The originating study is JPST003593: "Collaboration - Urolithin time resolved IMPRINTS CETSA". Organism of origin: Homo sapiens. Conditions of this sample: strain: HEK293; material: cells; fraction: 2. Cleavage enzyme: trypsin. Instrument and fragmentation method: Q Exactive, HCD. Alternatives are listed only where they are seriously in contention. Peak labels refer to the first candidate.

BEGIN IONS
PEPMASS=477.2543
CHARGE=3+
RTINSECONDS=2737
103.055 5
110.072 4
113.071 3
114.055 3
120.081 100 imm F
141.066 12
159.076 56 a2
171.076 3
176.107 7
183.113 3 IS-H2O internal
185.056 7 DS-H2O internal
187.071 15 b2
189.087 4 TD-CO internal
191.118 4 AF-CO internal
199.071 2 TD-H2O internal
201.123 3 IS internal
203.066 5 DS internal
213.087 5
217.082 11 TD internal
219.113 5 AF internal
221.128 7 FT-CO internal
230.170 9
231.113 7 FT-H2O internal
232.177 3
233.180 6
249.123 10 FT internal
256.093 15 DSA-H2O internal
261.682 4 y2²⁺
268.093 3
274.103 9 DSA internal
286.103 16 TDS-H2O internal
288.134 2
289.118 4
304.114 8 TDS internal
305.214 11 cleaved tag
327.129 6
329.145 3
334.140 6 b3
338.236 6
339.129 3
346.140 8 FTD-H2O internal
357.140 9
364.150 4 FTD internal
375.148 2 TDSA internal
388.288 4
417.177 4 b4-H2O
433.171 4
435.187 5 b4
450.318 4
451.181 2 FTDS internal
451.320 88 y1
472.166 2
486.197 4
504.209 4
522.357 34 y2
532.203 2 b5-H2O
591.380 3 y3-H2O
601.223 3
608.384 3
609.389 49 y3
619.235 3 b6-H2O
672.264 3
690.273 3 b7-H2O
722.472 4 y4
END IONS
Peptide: DAFTDSAISAK[TMTpro], firm
Modifications: a TMTpro tag on K11; Share of listed intensity explained: 80%; Bond coverage: 7 of 10; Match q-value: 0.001; Species: Homo sapiens; Measured neutral mass: 1428.741 Da; Order not shown by the fragments: D1-A2, D5-A7